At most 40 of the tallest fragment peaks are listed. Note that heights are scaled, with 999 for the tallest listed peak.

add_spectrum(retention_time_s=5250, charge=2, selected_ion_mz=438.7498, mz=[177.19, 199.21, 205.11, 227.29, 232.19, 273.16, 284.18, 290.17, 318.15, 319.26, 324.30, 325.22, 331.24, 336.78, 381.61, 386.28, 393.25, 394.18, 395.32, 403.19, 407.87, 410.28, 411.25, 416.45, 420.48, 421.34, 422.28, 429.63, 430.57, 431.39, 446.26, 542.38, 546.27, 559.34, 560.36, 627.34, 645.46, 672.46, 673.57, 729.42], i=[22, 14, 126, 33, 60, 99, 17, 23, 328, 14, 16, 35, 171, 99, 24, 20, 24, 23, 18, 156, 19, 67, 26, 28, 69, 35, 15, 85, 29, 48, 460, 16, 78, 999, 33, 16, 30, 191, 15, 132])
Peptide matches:
1. FGILDVGR | confident
Modifications: none; Formula: C40H65N11O11; Monoisotopic mass: 875.4865 Da; Error: -1.7 ppm; Bond coverage: 6 of 7; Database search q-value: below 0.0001; Source protein: CBS domain DNA-binding protein (NWMN_1599, A0A0H3KH07); Position in protein: 396-403; Protein's organism: Staphylococcus aureus; Observed mass: 875.485 Da
Interpreted peaks: 232.19 is y2 | 331.24 is y3 | 446.26 is y4 | 559.34 is y5 | 672.46 is y6 | 336.78 is y6++ | 729.42 is y7 | 205.11 is b2 | 318.15 is b3 | 431.39 is b4 | 546.27 is b5 | 645.46 is b6 | 627.34 is b6-H2O | 177.19 is a2 | 290.17 is a3 | 429.63 is prec-H2O++ | 560.36 is y5 isotope | 673.57 is y6 isotope

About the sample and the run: Origin (species): Staphylococcus aureus subsp. aureus str. Newman. Proteolysis: trypsin. The data were collected using CID fragmentation. Fragment tolerance: 0.5 m/z.